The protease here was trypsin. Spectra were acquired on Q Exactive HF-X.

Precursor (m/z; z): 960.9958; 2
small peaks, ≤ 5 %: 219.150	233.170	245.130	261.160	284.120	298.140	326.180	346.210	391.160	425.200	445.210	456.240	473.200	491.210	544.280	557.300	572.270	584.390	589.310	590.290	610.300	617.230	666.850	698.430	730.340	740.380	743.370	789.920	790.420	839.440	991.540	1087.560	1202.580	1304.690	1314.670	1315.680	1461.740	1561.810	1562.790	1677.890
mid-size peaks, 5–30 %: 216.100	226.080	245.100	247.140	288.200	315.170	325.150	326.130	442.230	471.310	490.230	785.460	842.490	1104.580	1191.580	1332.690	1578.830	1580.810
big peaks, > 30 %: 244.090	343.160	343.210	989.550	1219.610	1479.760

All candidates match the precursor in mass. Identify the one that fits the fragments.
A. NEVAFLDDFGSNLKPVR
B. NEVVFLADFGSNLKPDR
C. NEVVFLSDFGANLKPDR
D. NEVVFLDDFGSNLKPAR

Answer: D
Matches (b and y ions) = 6 for A, 13 for B, 13 for C and 21 for D.

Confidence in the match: almost certain, 99%
Peak labels: 343.160 b3+, 244.090 b2+, 1479.760 y13+, 343.210 y3+, 1219.610 y11+, 989.550 y9+, 1332.690 y12+, 442.230 b4+, 1104.580 y10+, 1578.830 y14+, 216.100 a2+, 842.490 y8+, 226.080 b2-H2O+, 471.310 y4+, 315.170 a3+, 326.130 b3-NH3+, 325.150 b3-H2O+, 785.460 y7+, 740.380 y13++, 425.200 b4-NH3+, 491.210 int(FLDD), 1677.890 y15+, 261.160 int(FL), 790.420 y14++ isotope, 1461.740 y13-H2O+, 326.180 y3-NH3+, 584.390 y5+, 572.270 b5-NH3+, 1202.580 y11-NH3+, 666.850 y12++, 1561.810 y14-NH3+, 346.210 int(VVF), 544.280 y10-NH3++, 1315.680 y12-NH3+, 698.430 y6+, 839.440 y15++, 1087.560 y10-NH3+, 789.920 y14++, 610.300 y11++, 1314.670 y12-H2O+